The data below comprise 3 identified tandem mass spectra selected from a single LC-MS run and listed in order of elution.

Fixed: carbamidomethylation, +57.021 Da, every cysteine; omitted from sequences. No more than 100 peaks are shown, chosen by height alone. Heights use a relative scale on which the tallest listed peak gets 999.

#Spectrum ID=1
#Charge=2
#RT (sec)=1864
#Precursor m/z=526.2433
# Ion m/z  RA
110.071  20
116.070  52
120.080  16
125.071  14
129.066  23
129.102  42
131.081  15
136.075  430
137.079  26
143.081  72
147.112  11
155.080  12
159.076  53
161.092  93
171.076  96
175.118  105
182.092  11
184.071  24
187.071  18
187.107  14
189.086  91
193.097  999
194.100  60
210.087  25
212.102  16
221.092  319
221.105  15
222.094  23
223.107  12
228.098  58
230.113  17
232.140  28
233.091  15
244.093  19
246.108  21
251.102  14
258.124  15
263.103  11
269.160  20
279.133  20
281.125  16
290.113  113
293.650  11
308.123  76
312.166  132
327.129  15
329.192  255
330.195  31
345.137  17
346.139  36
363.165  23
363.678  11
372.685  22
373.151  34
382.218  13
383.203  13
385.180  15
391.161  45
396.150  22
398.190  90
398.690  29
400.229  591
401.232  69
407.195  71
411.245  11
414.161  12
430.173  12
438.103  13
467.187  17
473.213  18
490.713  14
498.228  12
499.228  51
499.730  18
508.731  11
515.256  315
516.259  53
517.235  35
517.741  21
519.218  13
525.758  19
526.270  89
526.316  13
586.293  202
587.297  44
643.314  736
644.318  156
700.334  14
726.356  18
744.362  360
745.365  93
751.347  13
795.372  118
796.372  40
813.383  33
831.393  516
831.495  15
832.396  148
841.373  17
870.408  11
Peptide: GYSTGADAPGR
Conf.: very strong
Other contenders: none
Formula: C43H66N14O17
Calculated monoisotopic mass: 1050.4730 Da
Matched intensity: 85%
Peak identities:
y1	175.12
y2	232.14
y3	329.19
y4	400.23
y5	515.26
y6	586.29
y6++	293.65
y7	643.31
y8	744.36
y8++	372.69
y9	831.39
b2	221.09
b3	308.12
y3-NH3	312.17
y4-H2O	382.22
y4-NH3	383.20
y5-NH3	498.23
y8-H2O	726.36
y8-H2O++	363.68
y9-H2O	813.38
y9-H2O++	407.20
b3-H2O	290.11
b4-H2O	391.16
b6-H2O	519.22
a2	193.10
prec-H2O++	517.24
GA internal	129.07
TG-CO internal	131.08
PG internal	155.08
TG internal	159.08
ST-CO internal	161.09
ST-H2O internal	171.08
AD internal	187.07
ST internal	189.09
TGA-H2O internal	212.10
YS-CO internal	223.11
STG-H2O internal	228.10
TGA internal	230.11
YS-H2O internal	233.09
GAD internal	244.09
STG internal	246.11
YS internal	251.10
TGAD internal	345.14
immonium Y	136.08
immonium Y M+1	137.08
a2 M+1	194.10
b2 M+1	222.09
y3 M+1	330.20
y4 M+1	401.23
y5 M+1	516.26
prec-H2O++ M+1	517.74
y6 M+1	587.30
y7 M+1	644.32
y8 M+1	745.37
y9 M+1	832.40

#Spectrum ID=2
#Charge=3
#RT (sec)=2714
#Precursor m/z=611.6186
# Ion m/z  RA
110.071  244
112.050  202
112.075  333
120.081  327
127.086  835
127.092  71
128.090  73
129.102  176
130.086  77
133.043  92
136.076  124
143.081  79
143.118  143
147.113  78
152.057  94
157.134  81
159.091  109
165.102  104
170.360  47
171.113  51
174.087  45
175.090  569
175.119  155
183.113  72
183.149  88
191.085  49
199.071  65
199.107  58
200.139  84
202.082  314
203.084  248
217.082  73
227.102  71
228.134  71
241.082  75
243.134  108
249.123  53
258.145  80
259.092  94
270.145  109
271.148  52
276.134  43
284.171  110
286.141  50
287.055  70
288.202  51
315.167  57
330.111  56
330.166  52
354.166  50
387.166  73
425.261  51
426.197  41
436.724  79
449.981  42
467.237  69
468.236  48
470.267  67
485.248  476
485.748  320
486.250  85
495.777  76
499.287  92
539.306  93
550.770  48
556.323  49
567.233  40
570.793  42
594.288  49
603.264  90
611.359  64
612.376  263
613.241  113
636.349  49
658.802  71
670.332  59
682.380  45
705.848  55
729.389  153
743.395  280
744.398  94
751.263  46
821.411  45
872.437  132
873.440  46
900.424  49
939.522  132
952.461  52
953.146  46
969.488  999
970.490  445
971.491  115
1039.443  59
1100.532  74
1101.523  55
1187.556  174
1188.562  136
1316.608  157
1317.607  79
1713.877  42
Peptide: AMSNIESMPEGFNHLR
Conf.: very strong
Other contenders: none
Formula: C77H121N23O25S2
Calculated monoisotopic mass: 1831.8345 Da
Matched intensity: 44%
Peak identities:
y1	175.12
y2	288.20
y3	425.26
y4	539.31
y6	743.40
y7	872.44
y7++	436.72
y8	969.49
y8++	485.25
y9	1100.53
y9++	550.77
y10	1187.56
y10++	594.29
y11	1316.61
y11++	658.80
y8-NH3	952.46
a2	175.09
SNI internal	315.17
IES internal	330.17
immonium H	110.07
immonium F	120.08
y8++ M+1	485.75
y8++ M+2	486.25
y6 M+1	744.40
y7 M+1	873.44
y8 M+1	970.49
y8 M+2	971.49
y10 M+1	1188.56
y11 M+1	1317.61

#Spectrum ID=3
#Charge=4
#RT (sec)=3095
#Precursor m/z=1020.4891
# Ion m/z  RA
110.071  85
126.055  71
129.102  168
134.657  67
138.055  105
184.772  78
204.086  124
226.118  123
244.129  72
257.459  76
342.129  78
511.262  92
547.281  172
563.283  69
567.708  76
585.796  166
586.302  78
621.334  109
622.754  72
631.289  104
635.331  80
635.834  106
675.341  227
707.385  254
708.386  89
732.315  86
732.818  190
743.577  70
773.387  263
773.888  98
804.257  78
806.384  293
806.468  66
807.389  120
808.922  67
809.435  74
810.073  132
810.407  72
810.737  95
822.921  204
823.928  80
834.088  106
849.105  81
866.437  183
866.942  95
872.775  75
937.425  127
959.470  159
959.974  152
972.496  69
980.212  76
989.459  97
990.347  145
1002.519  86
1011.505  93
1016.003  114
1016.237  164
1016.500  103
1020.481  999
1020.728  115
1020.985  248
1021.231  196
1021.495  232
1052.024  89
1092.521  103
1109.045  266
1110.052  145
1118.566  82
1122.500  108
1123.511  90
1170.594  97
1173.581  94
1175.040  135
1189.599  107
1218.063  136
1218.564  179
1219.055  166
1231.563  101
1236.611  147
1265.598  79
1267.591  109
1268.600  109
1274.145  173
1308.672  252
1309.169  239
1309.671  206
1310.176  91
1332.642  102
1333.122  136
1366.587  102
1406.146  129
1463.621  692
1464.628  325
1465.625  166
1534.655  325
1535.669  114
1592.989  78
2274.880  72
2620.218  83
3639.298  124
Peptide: RPQEPVKYGDVFEVSGELADKTVAPEDANMMQAAETR
Conf.: very strong
Other contenders: none
Formula: C174H276N48O61S2
Calculated monoisotopic mass: 4077.9412 Da
Matched intensity: 53%
Peak identities:
y5	547.28
y6	675.34
y7	806.38
y8	937.43
y10	1122.50
y12	1366.59
y13	1463.62
y13++	732.32
y14	1534.66
y18++	989.46
y23++	1218.06
y24++	1267.59
b4	511.26
b6	707.39
b10	1170.59
b10++	585.80
b11++	635.33
b13++	773.39
b14++	822.92
b15++	866.44
b17++	959.47
b18++	1016.00
b20++	1109.05
b23+++	849.11
b24++	1308.67
b24+++	872.78
b35+++	1268.60
prec-NH3++++	1016.24
PQ internal	226.12
DK internal	244.13
PED internal	342.13
b10++ M+1	586.30
b11++ M+1	635.83
b6 M+1	708.39
b13++ M+1	773.89
y7 M+1	807.39
b15++ M+1	866.94
b17++ M+1	959.97
b18++ M+1	1016.50
y10 M+1	1123.51
y23++ M+1	1218.56
b24++ M+1	1309.17
b24++ M+2	1309.67
b24++ M+3	1310.18
y13 M+1	1464.63
y13 M+2	1465.63
y14 M+1	1535.67

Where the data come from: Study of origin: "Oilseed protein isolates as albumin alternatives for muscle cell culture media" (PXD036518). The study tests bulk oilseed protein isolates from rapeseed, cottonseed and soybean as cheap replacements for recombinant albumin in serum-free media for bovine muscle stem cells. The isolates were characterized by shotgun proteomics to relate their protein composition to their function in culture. Recorded for this sample: organism: Brassica napus; material: rapeseed protein isolate; extract: alkaline extraction, acid precipitation, soluble at pH 7.2, ultrafiltration 3 kDa. Proteolysis: trypsin. Instrument used: Orbitrap Exploris 480. Fragmentation used: HCD.